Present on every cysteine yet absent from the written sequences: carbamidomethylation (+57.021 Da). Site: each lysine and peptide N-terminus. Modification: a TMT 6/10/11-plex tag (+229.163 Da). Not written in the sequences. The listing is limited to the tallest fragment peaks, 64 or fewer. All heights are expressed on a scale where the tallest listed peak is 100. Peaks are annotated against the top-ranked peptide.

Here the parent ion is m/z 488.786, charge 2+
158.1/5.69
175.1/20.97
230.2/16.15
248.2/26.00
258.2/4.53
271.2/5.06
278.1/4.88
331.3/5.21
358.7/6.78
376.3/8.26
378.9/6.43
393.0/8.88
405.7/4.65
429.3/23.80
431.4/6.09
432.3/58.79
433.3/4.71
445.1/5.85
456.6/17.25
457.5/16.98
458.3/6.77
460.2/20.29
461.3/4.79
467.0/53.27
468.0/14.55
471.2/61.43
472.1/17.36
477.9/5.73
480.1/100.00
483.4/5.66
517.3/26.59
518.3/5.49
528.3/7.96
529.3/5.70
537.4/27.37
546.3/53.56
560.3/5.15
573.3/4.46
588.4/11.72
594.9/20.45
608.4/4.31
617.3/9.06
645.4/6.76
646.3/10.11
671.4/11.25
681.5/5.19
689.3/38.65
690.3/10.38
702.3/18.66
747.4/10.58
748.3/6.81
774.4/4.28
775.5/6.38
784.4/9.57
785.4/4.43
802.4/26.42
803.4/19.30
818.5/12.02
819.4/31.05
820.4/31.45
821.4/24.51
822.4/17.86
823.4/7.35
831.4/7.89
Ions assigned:
y1 +R	175.1
y5	517.3
y6 +E	646.3
b1 +T	331.3
b2 +E	460.2
b5 +AAS	689.3
b6 +L	802.4
y1-NH3	158.1
y2-NH3	271.2
b5-H2O	671.4
b6-H2O	784.4
a2	432.3
precursor-H2O++	480.1
b2 isotope	461.3
y5 isotope	518.3
b5 isotope	690.3
b6-H2O isotope	785.4
Plausible peptides:
1. TEAASLR (weak)
2. TEGATLR (very weak)
The fragments do not clearly separate these candidates.
Precursor neutral mass: 975.557 Da

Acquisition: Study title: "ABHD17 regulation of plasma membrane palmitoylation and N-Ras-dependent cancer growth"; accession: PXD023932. The sample was prepared from Homo sapiens. Sample details: strain: OCI-AML3; material: cells. The sample was digested using trypsin. Which fragmentation method? CID. Fragment tolerance: 0.5 m/z.